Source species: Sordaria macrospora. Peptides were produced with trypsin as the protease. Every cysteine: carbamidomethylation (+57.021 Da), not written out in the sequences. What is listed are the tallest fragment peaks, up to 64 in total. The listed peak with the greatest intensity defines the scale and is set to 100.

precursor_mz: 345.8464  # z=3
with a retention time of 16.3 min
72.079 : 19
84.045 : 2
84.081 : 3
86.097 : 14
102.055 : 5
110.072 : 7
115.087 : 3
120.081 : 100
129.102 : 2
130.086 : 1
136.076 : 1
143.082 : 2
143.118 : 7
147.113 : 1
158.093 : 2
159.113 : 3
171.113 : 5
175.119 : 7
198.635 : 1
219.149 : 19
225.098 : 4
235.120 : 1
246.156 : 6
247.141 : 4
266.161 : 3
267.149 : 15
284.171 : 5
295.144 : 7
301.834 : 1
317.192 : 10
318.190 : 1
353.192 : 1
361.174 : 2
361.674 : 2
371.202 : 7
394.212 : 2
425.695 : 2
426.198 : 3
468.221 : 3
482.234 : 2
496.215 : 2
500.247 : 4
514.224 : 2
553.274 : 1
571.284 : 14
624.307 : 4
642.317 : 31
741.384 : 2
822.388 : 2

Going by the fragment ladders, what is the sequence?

Precursor record: m/z 345.8464 | charge 3+ | neutral mass 1034.517 Da.

The y ladder begins at 19.018 (water plus a proton) and is read from the C-terminus:
y1 147.113: +128.095 = K
y2 284.171: +137.058 = H
y3 371.202: +87.031 = S
y4 500.247: +129.045 = E
y5 571.284: +71.037 = A
y6 642.317: +71.033 = A
y7 741.384: +99.067 = V
Taking the last y ion from MH+ leaves 294.14 = maybe F + F

From a start of one proton (1.007), the b ions read from the N-terminal end:
b2 295.144: +294.137 = maybe F + F
b3 394.212: +99.068 = V

These steps get as far as (294.137 Da)VAAESHK, leaving the gaps open.

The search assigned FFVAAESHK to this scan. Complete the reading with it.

294.137 = FF (calculated 294.137)
Peptide mass: 1034.519 Da (calculated).

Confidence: 0.99
Peak identities: 147.113 y1, 284.171 y2, 371.202 y3, 500.247 y4, 571.284 y5, 642.317 y6, 741.384 y7, 295.144 b2, 394.212 b3, 129.102 y1-18, 130.086 y1-17, 266.161 y2-18, 353.192 y3-18, 482.234 y4-18, 553.274 y5-18, 624.307 y6-18, 267.149 a2, 115.087 internal-AA-28, 143.082 internal-AA, 143.118 internal-VA-28, 171.113 internal-VA, 225.098 internal-SH, 72.079 imm. V, 84.045 imm. E-18, 84.081 imm. K-17, 102.055 imm. E, 110.072 imm. H, 120.081 imm. F